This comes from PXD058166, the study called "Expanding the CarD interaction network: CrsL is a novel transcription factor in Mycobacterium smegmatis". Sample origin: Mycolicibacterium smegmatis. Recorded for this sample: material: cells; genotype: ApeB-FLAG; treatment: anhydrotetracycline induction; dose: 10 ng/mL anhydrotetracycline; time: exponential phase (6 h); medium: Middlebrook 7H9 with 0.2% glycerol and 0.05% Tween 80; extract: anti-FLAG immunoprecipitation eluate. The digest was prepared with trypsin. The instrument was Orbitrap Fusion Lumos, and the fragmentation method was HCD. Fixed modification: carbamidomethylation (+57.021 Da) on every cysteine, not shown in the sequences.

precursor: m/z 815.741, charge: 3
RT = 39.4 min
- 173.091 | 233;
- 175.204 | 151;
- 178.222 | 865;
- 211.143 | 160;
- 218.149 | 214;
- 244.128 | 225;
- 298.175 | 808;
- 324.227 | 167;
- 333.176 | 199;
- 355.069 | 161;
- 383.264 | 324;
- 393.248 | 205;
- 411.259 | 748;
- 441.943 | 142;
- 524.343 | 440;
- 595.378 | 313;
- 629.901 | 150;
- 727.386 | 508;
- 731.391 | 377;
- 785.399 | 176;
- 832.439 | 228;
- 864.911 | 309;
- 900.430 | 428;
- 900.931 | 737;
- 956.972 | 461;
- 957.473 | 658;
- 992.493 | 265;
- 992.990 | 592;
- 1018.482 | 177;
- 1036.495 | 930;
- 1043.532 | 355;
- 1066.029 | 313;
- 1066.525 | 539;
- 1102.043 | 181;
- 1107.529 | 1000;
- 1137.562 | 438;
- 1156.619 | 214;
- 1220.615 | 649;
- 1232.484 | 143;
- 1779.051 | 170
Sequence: TAAAFALACDQAGVPLQRYEHR
Certainty: high, 90%
Modified residues: only the fixed ones
Chemical formula: C106H165N33O32S
Calculated mass: 2444.2019 Da
Protein: Probable M18 family aminopeptidase 2 (apeB, I7FLC6)
Observed mass: 2444.201 Da
Residues whose order the peaks leave open: T1-A2, C9-D10, Q11-R22
Ion assignments: y15++ 13C at 900.931; y16++ 13C at 957.473; y17++ 13C at 992.990; y18++ 13C at 1066.525; y12++ at 727.386; y16++ at 956.972; y15++ at 900.430; y18++ at 1066.029; y14++ at 864.911; y17++ at 992.493; b2 at 173.091; b3 at 244.128
Likely also present: SPILLAGM(ox)TPTTVDAK (2+, m/z 815.94): y2 at 218.149; b3 at 298.175; y3 at 333.176; b4 at 411.259; b5 at 524.343; b6 at 595.378; y7 at 731.391; y8 at 832.439; y10 at 1036.495; y11 at 1107.529; y12 at 1220.615